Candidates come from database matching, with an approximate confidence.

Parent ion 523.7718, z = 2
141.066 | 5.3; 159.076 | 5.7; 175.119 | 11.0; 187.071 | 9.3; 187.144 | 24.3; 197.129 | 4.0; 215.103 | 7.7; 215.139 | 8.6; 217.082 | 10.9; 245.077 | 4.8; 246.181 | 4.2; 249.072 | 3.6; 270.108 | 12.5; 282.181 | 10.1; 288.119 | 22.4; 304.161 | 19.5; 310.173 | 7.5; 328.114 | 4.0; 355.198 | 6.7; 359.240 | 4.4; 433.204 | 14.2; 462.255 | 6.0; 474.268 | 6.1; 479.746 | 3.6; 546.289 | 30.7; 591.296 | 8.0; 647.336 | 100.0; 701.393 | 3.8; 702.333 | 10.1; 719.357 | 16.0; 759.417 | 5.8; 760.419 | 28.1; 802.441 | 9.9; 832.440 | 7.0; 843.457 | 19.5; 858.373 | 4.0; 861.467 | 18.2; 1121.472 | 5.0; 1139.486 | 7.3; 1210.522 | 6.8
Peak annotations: {"b2": 215.10, "y2": 246.18, "b3-H2O": 310.17, "y4": 462.26, "y5": 591.30, "y6-NH3": 702.33, "y6": 719.36, "y7": 832.44}
Top candidate: (+42.01)-ATLQESEVK
Confidence: 90%
Mass error: -0.1 ppm
Share of listed intensity explained: 13%
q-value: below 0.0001
Species: Mus musculus
Residues whose order the peaks leave open: A1-T2, S6-E7, V8-K9

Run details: Sample: Mus musculus. Experimental condition: material: RNA pull-down eluate from differentiated neuronal cell lysate; extract: desthiobiotinylated RNA affinity purification. Digested with trypsin. What were the spectra measured on? Q Exactive HF. Fragment m/z values are singly charged equivalents where a charge could be assigned, and as recorded otherwise.